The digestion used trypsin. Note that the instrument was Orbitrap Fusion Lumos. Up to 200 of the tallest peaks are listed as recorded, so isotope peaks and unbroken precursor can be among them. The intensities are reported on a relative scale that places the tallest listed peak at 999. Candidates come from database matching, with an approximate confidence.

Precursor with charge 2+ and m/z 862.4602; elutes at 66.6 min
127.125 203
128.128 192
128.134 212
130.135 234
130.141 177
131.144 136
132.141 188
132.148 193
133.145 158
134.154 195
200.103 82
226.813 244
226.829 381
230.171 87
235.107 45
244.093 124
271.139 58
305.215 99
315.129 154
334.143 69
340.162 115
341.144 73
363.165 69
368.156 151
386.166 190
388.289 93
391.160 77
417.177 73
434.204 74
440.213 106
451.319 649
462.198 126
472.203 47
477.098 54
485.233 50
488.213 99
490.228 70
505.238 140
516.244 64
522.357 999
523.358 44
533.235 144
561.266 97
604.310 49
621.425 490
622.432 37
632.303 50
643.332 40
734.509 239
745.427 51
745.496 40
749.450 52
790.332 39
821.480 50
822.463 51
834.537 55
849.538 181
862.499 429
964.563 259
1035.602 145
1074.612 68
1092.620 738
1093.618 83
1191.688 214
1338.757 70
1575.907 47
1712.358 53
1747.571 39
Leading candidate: AAGADFVGADDLVAK(+304.21)
Match confidence: 99%
Modifications: a TMTpro tag on K15 | Elemental formula: C70[13C]7H123N17[15N]2O25 | Calculated monoisotopic mass: 1722.9113 Da | Share of listed intensity explained: 71% | Bonds covered: 12 of 14 | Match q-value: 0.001 | Taxon: Bdellovibrio bacteriovorus | Order not shown by the fragments: A1-G3
Interpreted peaks: 522.357: y2, 1092.620: y8, 451.319: y1, 621.425: y3, 964.563: y6, 734.509: y4, 130.135: tag reporter, 1191.688: y9, 128.134: tag reporter, 127.125: tag reporter, 134.154: tag reporter, 132.148: tag reporter, 128.128: tag reporter, 386.166: b5, 132.141: tag reporter, 849.538: y5, 130.141: tag reporter, 133.145: tag reporter, 315.129: AGAD internal, 368.156: b5-H2O, 1035.602: y7, 533.235: b6, 505.238: a6, 131.144: tag reporter, 244.093: GAD internal, 305.215: cleaved tag, 1093.618: y8 isotope, 200.103: b3, 391.160: GADF internal, 1338.757: y10, 1074.612: y8-H2O, 271.139: b4, 632.303: b7, 604.310: a7, 523.358: y2 isotope, 622.432: y3 isotope